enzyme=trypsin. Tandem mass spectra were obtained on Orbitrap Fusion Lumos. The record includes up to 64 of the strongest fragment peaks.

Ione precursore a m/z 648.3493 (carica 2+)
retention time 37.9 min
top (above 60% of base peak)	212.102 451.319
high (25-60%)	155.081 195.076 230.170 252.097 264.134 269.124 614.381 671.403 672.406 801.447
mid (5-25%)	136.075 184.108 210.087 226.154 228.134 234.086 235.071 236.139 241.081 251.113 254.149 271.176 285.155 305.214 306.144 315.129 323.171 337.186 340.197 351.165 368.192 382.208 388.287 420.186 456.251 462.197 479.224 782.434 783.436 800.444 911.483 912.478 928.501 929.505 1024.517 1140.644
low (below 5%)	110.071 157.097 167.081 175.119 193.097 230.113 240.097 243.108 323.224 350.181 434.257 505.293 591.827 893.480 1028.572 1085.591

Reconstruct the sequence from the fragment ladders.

Precursor neutral mass is 1294.684 Da (m/z 648.3493, charge state 2+).

y-ion ladder, read starting at the C-terminus, from H2O plus a proton (19.018):
y1 451.319: +432.301 = K(+304.21)
y2 614.381: +163.062 = Y
y3 671.403: +57.022 = G
y4 800.444: +129.041 = E
y5 928.501: +128.057 = Q
The whole peptide (MH+) lies 367.19 above the last y ion, matching a gap that this step does not resolve

Start at 1.007 (a proton) and follow the b series from the N-terminus:
b2 212.102: +211.095 = a mass that would fit N + P
b3 269.124: +57.022 = G
b4 368.192: +99.068 = V

That gives (211.095 Da)GVQEGYK(+304.21); these steps do not settle the rest.

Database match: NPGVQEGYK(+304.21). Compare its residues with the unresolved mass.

211.095: NP, 211.096 by calculation
The peptide's calculated mass is 1294.684 Da.

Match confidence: near certain, 99%
Explained peaks: {"immonium Y": 136.075, "PG internal": 155.081, "GV internal": 157.097, "a2": 184.108, "b2-NH3": 195.076, "b2": 212.102, "VQ internal": 228.134, "b3-H2O": 251.113, "b3-NH3": 252.097, "PGV internal": 254.149, "b3": 269.124, "GVQ internal": 285.155, "cleaved tag": 305.214, "QEG internal": 315.129, "a4": 340.197, "b4-H2O": 350.181, "b4-NH3": 351.165, "b4": 368.192, "PGVQ internal": 382.208, "y1": 451.319, "b5-NH3": 479.224, "y2": 614.381, "y3": 671.403, "y4-H2O": 782.434, "y4": 800.444, "y5-NH3": 911.483, "y5": 928.501}